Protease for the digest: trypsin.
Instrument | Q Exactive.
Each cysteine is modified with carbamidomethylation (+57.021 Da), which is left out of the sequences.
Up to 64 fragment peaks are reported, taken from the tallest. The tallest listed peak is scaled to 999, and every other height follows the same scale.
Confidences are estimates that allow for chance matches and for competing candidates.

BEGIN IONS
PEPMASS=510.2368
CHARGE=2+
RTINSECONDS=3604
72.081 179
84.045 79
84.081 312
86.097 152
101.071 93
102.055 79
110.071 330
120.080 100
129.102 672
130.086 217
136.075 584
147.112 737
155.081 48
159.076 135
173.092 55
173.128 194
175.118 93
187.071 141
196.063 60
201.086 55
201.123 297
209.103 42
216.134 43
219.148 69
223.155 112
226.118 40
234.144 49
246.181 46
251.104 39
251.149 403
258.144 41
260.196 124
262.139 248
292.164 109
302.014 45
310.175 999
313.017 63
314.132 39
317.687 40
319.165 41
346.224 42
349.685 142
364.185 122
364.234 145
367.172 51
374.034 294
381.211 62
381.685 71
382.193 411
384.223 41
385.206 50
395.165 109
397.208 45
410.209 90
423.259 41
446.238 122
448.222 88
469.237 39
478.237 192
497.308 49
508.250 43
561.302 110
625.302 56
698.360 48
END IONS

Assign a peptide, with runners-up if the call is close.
{"DAAHLAM(ox)M(ox)K": "99%"}

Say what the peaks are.
mz,ion
147.112,y(1)
625.302,y(5)
381.685,y(6) 2+
187.071,b(2)
395.165,b(4)
508.250,b(5)
129.102,y(1)-H2O
130.086,y(1)-NH3
448.222,y(4)-CH4SO
561.302,y(5)-CH4SO
698.360,y(6)-CH4SO
349.685,y(6)-CH4SO 2+
159.076,a(2)
367.172,a(4)
478.237,precursor-CH4SO 2+
84.081,K-NH3 immonium
86.097,L/I immonium
110.071,H immonium

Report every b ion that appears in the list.
b2, b4 and b5.

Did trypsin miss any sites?
None present.